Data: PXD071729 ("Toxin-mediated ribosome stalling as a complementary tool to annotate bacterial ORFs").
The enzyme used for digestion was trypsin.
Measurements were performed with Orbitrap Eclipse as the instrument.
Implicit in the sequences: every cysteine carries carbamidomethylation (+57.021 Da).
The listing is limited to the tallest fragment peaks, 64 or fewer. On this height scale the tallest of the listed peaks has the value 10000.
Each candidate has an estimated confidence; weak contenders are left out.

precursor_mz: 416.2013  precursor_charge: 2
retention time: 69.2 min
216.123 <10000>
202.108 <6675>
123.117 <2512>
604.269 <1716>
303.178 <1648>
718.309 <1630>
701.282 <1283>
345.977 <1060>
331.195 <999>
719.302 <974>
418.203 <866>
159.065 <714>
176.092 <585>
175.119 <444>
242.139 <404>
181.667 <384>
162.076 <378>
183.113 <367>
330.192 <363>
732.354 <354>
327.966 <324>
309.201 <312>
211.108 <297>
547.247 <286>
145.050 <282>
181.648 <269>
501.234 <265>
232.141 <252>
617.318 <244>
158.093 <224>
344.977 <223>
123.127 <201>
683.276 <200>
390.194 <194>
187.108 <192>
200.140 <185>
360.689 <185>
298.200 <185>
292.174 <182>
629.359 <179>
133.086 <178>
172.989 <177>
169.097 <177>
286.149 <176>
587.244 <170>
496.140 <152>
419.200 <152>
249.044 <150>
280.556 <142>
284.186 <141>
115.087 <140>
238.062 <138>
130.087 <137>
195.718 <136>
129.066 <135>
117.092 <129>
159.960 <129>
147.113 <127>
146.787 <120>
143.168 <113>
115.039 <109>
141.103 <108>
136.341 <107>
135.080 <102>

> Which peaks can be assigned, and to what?
158.093 = y1-NH3, 175.119 = y1, 200.140 = a2, 211.108 = b2-NH3, 232.141 = y2, 286.149 = y3-NH3, 303.178 = y3, 418.203 = y4, 547.247 = y5, 587.244 = y6-NH3, 604.269 = y6, 701.282 = y7-NH3, 718.309 = y7

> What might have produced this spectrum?
INGEDAGR (99%)